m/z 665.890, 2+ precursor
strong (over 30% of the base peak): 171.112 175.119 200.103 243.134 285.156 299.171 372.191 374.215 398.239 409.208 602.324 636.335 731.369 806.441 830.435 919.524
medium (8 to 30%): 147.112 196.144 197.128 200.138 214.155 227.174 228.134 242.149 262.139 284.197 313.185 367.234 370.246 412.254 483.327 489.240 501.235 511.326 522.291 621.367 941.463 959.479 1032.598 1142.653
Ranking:
1) VAQILGINIFDK (confident)
Modifications: none | Molecular formula: C62H103N15O17 | Share of listed intensity explained: 63% | Bonds covered: 9 of 11 | From protein: Zinc finger protein 318 (ZNF318, Q5VUA4) | Position in protein: 976-987 | Observed mass: 1329.765 Da | Order not shown by the fragments: V1-A2, G6-I7
Labelled peaks:
147.112: y1
171.112: b2
200.103: internal AQ
200.138: internal IN-CO
214.155: internal QI-CO
227.174: internal IL
228.134: internal IN
242.149: internal QI
262.139: y2
284.197: internal ILG
285.156: internal GIN
299.171: b3
313.185: internal AQI
398.239: internal LGIN
409.208: y3
412.254: b4
522.291: y4
636.335: y5
806.441: y7
919.524: y8
1032.598: y9
1142.653: y10-H2O

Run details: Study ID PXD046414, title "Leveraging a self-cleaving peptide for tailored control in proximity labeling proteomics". Sample: Homo sapiens. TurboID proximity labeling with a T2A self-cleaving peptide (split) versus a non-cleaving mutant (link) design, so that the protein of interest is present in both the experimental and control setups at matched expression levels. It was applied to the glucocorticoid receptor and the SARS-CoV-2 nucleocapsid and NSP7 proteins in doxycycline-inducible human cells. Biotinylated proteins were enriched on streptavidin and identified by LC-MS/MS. Experimental condition: material: cells; extract: streptavidin pull-down of biotinylated proteins. Digestion of the proteins employed trypsin. Instrument used: Q Exactive HF. Peaks come from MaxQuant's processed lists, in which most multiply charged fragments are given as 1+.